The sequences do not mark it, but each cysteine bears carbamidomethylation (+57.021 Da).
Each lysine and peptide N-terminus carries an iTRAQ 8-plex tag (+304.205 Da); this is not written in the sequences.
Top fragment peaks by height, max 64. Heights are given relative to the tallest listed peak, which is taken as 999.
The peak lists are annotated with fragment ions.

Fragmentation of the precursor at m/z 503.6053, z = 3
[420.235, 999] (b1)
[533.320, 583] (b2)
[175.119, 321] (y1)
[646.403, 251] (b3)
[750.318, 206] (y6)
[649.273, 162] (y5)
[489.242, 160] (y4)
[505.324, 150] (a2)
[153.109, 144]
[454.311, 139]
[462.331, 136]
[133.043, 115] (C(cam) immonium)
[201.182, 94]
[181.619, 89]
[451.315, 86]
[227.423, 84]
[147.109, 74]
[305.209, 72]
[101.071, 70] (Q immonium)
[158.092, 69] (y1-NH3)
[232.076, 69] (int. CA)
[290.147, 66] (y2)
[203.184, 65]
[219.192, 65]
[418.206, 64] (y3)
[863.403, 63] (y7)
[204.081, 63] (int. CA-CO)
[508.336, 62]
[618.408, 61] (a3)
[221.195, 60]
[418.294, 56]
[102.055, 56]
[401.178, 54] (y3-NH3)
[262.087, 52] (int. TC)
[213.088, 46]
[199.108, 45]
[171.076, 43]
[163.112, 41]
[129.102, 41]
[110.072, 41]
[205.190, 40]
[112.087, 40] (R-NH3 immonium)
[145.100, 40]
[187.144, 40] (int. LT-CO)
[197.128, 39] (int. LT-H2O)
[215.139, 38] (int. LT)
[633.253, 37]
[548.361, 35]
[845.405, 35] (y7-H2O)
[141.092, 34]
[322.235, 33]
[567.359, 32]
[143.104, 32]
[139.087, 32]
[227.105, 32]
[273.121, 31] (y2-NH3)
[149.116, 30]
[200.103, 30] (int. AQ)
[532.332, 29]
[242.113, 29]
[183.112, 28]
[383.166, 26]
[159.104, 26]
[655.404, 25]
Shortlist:
1. DLLLTCAQDR | secure, 99%
Precursor error: -2.0 ppm
Intensity explained: 65%
Bonds covered: 9 of 9
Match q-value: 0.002

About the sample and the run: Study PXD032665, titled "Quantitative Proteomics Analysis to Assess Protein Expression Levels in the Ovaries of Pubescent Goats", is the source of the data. Origin (species): Capra hircus. Sample details: strain: Anhui white goat; material: ovary; itraq mix: prepubertal and pubertal ovaries. Digestion was done with trypsin. Instrument = Q Exactive HF.